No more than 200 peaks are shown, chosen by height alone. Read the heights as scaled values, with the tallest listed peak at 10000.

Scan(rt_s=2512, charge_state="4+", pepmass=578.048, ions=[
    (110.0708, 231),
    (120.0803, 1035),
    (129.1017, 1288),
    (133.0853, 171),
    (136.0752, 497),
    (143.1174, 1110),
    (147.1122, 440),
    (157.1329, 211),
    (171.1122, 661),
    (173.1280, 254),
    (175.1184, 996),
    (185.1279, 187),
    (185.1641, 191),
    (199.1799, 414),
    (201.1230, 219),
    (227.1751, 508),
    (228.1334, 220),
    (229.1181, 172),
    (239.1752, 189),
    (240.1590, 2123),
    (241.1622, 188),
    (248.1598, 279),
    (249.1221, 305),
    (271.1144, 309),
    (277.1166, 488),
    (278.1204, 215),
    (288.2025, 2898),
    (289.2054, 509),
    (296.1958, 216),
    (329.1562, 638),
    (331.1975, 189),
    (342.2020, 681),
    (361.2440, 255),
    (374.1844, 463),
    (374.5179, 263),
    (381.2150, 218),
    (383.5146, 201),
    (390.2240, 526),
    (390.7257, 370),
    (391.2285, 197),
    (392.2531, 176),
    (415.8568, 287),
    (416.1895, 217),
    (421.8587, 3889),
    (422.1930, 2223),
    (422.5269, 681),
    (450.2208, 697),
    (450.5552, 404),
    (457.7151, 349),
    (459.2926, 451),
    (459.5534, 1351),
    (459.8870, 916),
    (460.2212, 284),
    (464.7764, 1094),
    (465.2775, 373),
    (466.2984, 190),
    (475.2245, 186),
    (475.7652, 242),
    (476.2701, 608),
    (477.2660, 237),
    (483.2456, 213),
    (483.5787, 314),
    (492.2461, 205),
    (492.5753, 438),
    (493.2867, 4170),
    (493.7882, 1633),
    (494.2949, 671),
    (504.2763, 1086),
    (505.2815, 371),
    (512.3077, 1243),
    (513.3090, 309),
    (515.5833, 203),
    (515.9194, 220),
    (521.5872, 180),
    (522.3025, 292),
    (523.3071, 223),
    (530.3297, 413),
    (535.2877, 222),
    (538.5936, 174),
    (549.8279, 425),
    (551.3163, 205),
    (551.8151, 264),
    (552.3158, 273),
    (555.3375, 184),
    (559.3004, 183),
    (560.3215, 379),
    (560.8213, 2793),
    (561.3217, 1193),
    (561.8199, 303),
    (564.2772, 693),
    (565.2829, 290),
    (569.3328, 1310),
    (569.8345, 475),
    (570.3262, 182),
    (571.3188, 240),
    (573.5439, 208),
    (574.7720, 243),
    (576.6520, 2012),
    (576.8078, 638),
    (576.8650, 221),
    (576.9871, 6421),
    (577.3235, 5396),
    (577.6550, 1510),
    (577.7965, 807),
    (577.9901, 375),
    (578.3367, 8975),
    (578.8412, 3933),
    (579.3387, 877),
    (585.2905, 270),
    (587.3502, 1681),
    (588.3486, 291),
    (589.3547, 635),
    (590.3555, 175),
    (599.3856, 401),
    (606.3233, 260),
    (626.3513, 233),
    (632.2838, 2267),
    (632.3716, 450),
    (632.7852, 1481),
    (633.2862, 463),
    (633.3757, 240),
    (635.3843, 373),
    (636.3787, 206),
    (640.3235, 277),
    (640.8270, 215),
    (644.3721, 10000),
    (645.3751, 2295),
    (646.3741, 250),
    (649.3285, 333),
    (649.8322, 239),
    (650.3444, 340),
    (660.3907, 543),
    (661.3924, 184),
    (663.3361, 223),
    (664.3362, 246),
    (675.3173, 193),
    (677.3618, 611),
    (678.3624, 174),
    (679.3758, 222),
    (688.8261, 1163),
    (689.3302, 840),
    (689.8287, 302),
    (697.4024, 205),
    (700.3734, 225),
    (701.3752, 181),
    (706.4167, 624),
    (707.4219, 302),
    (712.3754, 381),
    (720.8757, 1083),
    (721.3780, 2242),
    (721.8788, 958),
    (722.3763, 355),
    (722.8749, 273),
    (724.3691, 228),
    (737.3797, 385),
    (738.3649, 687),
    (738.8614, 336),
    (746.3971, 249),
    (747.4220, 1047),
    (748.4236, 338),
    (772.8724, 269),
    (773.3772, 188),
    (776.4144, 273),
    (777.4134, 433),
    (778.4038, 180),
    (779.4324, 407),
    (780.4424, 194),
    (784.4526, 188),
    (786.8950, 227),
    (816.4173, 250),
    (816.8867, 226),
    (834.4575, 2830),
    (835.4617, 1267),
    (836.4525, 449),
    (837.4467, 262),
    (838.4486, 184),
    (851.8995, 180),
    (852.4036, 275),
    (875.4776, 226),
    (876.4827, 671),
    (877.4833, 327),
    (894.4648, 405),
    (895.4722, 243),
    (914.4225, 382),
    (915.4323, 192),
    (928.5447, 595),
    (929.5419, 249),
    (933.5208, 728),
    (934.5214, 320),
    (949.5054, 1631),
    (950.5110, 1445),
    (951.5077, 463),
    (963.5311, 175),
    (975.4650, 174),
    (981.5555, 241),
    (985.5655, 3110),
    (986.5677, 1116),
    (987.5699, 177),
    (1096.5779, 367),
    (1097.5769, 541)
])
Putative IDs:
* YRQHSQNPHDLVSSALDLTK: very strong, 99%
Modified residues: none
Molecular formula: C99H157N31O33
Calculated monoisotopic mass: 2308.1560 Da
Explained intensity: 22%
Bonds covered: 13 of 19
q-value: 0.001
Residues whose order the peaks leave open: Y1-H4, S5-N7, P8-H9
Ion assignments: 110.0708 is imm(H), 129.1017 is y1-H2O, 136.0752 is imm(Y), 147.1122 is y1, 248.1598 is y2, 342.2020 is int. LDL, 361.2440 is y3, 383.5146 is b9(3+), 421.8587 is b10(3+), 422.1930 is b10(3+) iso1, 422.5269 is b10(3+) iso2, 457.7151 is b7(2+), 459.5534 is b11(3+), 459.8870 is b11(3+) iso1, 460.2212 is b11(3+) iso2, 476.2701 is y4, 492.5753 is b12(3+), 521.5872 is b13(3+), 573.5439 is prec-H2O(4+), 574.7720 is b9(2+), 585.2905 is b4, 589.3547 is y5, 590.3555 is y5 iso1, 632.2838 is b10(2+), 632.7852 is b10(2+) iso1, 633.2862 is b10(2+) iso2, 649.3285 is int. PHDLVS, 660.3907 is y6, 661.3924 is y6 iso1, 688.8261 is b11(2+), 689.3302 is b11(2+) iso1, 689.8287 is b11(2+) iso2, 738.3649 is b12(2+), 738.8614 is b12(2+) iso1, 746.3971 is y14-H2O(2+), 747.4220 is y7, 748.4236 is y7 iso1, 772.8724 is b13-H2O(2+), 773.3772 is b13-H2O(2+) iso1, 816.8867 is b14-NH3(2+), 834.4575 is y8, 835.4617 is y8 iso1, 851.8995 is b15-H2O(2+), 852.4036 is b15-NH3(2+), 914.4225 is b7, 915.4323 is b7 iso1, 933.5208 is y9, 934.5214 is y9 iso1

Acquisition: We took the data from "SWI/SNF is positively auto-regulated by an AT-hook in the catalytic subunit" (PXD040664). The origin of the sample is Saccharomyces cerevisiae. Digestion of the proteins employed trypsin. Fragmentation by HCD; spectra measured on LTQ Orbitrap Elite.